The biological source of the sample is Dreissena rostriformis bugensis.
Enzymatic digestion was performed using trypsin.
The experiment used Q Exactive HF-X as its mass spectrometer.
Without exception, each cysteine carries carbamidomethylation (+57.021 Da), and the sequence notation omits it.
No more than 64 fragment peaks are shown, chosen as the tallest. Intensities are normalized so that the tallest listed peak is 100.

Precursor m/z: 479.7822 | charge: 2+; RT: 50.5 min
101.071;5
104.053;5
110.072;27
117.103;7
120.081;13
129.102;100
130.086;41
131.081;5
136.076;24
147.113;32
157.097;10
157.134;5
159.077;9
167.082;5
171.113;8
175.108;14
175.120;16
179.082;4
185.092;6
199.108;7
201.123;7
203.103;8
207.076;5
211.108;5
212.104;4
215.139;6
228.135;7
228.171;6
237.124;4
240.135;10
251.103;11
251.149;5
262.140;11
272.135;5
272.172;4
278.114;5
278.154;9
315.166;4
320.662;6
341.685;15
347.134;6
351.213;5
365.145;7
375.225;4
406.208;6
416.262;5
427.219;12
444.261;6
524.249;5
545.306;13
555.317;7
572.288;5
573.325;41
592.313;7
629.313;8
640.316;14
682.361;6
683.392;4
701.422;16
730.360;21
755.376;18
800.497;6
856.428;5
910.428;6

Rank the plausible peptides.
ASVKPTLDK
Confidence in the match: high, 99%

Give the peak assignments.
{"y1-H2O": 129.102, "y1-NH3": 130.086, "y5": 573.325, "y1": 147.113, "y6": 701.422, "int(PTLD)": 427.219, "y2": 262.140, "b3-H2O": 240.135, "b2": 159.077, "y5-H2O": 555.317, "y7": 800.497, "y8²⁺": 444.261, "a2": 131.081, "y6²⁺": 351.213, "y3": 375.225}

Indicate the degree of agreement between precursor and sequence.
The m/z should be 479.7820 in theory, so the error is +0.4 ppm.